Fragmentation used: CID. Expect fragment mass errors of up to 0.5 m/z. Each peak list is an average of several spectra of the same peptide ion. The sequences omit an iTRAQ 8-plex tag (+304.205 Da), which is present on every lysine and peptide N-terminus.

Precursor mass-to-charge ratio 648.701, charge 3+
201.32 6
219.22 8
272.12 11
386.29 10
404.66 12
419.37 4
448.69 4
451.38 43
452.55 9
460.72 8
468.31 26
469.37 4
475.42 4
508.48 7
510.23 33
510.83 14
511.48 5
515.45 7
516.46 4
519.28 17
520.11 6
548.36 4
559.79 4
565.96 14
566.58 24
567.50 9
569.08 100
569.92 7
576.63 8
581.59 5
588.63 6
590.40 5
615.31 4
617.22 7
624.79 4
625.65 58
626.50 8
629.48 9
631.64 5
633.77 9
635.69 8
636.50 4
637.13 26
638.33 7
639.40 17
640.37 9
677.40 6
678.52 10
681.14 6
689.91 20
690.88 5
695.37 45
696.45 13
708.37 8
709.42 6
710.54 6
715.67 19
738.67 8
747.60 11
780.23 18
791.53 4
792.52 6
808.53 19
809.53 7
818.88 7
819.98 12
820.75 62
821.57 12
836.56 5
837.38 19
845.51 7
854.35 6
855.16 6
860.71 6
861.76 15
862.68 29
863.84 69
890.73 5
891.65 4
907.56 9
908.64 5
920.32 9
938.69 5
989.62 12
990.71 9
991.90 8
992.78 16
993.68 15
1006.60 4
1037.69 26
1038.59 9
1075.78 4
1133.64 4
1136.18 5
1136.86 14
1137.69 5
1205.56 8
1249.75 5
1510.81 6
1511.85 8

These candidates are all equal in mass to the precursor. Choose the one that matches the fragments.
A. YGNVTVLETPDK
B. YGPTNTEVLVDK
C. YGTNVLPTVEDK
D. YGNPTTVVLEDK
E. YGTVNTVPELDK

It's D: YGNPTTVVLEDK.

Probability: 0.99
Assigned peaks: 451.38 y1, 452.55 y1 iso1, 468.31 b1, 469.37 b1 iso1, 510.23 b7-18^2+, 519.28 b7^2+, 548.36 y2-18, 566.58 y2, 567.50 y2 iso1, 569.08 b8^2+, 625.65 b9^2+, 639.40 b3, 640.37 b3 iso1, 677.40 y3-18, 689.91 b10^2+, 695.37 y3, 696.45 y3 iso1, 710.54 y10^2+, 747.60 b11^2+, 791.53 y4-17, 808.53 y4, 809.53 y4 iso1, 837.38 b5, 907.56 y5, 908.64 y5 iso1, 938.69 b6, 989.62 y6-17, 990.71 y6-17 iso1, 1006.60 y6, 1037.69 b7, 1038.59 b7 iso1, 1136.86 b8, 1137.69 b8 iso1, 1249.75 b9